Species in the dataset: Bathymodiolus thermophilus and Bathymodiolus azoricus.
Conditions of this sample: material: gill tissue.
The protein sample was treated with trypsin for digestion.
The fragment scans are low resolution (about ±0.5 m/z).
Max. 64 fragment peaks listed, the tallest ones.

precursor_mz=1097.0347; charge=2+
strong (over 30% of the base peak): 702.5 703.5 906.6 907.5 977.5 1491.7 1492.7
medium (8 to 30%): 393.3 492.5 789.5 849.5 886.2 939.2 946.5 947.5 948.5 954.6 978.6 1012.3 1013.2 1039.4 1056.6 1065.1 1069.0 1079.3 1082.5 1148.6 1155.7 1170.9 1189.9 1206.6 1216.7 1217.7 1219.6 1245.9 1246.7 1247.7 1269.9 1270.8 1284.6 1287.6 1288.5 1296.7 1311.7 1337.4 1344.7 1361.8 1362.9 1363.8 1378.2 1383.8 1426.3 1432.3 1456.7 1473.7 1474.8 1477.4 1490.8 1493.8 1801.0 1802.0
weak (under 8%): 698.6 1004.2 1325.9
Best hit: GIQEQM[Oxidation]EN[Deamidated]GVLAGFPLVDMK, 95%
Calculated mass: 2192.0493 Da | Precursor mass error: +2.5 ppm | Backbone bonds with an ion: 11 of 19 | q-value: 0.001 | Neutral mass: 2192.055 Da | Residues whose order the peaks leave open: G1-I2, Q3-M6, V10-L11, P15-L16, D18-K20
Assigned peaks:
y3 393.3
y4 492.5
y6 702.5
y7 849.5
y8 906.6
y8 isotope 907.5
y17-H2O²⁺ 939.2
b8 947.5
y9 977.5
y9 isotope 978.6
y18²⁺ 1012.3
y11 1189.9
b11 1216.7
b11 isotope 1217.7
y12 1246.7
b12 1287.6
b12 isotope 1288.5
b13 1344.7
y13 1361.8
y14 1490.8
b14 1491.7
b14 isotope 1492.7
b17 1801.0
b17 isotope 1802.0